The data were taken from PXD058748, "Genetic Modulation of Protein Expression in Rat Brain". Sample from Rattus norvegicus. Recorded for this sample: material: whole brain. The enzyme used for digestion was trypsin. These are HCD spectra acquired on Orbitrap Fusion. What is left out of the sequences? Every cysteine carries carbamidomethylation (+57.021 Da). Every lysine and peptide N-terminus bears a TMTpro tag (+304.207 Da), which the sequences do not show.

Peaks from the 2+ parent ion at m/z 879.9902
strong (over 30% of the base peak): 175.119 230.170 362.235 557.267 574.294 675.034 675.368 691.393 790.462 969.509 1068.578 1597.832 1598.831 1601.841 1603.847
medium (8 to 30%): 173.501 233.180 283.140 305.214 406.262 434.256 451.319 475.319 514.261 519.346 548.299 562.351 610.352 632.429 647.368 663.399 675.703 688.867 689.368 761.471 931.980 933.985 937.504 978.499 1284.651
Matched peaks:
  175.119 y1
  283.140 int PQG
  305.214 tag ion
  362.235 b1
  475.319 b2
  557.267 y5-NH3
  562.351 b3
  574.294 y5
  663.399 a4
  691.393 b4
  790.462 b5
  969.509 y9
  1068.578 y10
  1284.651 y12
ID: GLSEVPQGIPSNTR
Conf.: secure, 99%
Modified residues: only the fixed ones; Formula: C69[13C]7H128N20[15N]2O25; Bond coverage: 7 of 13; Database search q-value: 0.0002; From protein: Leucine-rich repeat-containing protein 4 (Lrrc4, Q45R42); Residues: 64-77; Organism: Rattus norvegicus; Precursor neutral mass: 1757.966 Da